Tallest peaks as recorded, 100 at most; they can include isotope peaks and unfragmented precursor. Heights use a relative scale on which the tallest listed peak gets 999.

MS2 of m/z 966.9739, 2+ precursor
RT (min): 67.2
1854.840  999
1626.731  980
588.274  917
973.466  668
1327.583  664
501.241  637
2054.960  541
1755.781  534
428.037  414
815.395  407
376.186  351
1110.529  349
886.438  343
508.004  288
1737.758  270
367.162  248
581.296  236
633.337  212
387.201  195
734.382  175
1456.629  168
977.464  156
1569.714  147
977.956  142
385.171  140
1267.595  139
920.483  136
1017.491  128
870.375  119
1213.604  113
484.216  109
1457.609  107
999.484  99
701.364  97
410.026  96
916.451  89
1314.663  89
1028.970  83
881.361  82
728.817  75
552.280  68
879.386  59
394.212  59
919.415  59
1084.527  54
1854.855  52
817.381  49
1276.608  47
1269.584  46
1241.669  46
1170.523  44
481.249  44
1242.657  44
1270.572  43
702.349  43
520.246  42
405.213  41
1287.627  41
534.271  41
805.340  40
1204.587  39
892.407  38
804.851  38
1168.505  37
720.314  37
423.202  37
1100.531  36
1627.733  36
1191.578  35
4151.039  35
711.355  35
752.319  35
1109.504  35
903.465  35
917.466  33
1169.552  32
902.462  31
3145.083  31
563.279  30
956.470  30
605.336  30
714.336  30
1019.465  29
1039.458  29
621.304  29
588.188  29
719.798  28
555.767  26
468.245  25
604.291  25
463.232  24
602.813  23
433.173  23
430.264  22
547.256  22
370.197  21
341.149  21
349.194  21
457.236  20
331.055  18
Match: YAERIWHAGEGQMEKK (90%)
PTMs: none; Explained intensity: 4%; Order not fixed by the main ion series: Y1-R4, W6-H7, A8-G9, E10-G11, Q12-K16
Matched peaks: 520.25 is b4, 605.34 is a5, 633.34 is b5, 702.35 is y6-H2O, 956.47 is b7, 977.46 is y9, 1084.53 is b9, 1270.57 is b11

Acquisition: Peptides were generated by digestion with trypsin.